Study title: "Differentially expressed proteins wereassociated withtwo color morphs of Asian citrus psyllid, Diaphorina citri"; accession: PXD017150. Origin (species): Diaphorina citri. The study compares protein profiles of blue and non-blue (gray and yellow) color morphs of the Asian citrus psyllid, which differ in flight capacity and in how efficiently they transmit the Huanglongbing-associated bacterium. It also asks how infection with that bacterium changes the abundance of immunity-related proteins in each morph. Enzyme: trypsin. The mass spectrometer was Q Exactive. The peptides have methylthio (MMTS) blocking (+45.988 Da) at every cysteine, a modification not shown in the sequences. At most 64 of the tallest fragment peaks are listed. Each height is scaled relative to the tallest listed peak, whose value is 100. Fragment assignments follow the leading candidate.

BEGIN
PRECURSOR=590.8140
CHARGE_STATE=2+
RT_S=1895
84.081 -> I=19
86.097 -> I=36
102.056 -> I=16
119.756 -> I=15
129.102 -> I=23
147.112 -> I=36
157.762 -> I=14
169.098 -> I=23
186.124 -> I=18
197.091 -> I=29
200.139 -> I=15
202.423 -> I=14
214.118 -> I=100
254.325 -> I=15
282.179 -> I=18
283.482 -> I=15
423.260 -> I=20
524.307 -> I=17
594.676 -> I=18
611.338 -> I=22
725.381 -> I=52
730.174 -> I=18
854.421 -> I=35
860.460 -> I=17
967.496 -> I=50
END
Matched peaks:
147.112 → y1 +K
423.260 → y3 +YL
524.307 → y4 +T
611.338 → y5 +S
725.381 → y6 +N
854.421 → y7 +E
214.118 → b2 +VN
129.102 → y1-H2O
197.091 → b2-NH3
186.124 → a2
84.081 → immonium K-NH3
86.097 → immonium L/I
102.056 → immonium E
Candidate: VNLENSTYLK
Conf.: 99%
Runners-up: none found
Mods: none | Monoisotopic mass: 1179.6136 Da | Error: -0.1 ppm | Intensity explained: 65% | Bonds covered: 7 of 9 | Source protein: Paramyosin, long form (LOC103508718, A0A3Q0IRX6) | Taxon: Diaphorina citri | Order not fixed by the main ion series: V1-N2, Y8-L9